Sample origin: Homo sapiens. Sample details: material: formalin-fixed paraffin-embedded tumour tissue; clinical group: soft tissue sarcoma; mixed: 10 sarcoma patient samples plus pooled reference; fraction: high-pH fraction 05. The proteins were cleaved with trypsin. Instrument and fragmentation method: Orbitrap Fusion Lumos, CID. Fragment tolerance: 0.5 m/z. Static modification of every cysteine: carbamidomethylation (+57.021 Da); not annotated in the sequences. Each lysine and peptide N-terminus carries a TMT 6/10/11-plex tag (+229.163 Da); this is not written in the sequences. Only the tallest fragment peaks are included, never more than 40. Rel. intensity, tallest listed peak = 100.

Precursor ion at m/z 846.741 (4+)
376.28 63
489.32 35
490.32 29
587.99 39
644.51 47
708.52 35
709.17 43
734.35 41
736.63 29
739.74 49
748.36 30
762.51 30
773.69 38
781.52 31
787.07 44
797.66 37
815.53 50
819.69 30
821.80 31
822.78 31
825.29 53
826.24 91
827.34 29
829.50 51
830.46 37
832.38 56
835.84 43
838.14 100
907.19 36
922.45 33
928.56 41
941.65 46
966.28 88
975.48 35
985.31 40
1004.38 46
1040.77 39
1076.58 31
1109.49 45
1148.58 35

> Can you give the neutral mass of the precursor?
That works out to 3382.935 Da: (m/z − 1.00728) × 4.

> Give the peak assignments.
  376.28 y1 +K
  489.32 y2 +I
  739.74 y4 +HL
  941.65 y6 +DS
  907.19 y14 2+
  985.31 y16 2+ +GV
  815.53 b3 +EKV
  587.99 b6 2+ +ETE
  644.51 b7 2+ +L
  708.52 b8 2+ +Q
  736.63 b9 2+ +G
  1109.49 b16 2+

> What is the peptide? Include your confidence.
EKVETELQGVCDTVLGLLDSHLIK (0.99)

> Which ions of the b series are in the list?
b3, b6, b7, b8, b9 and b16.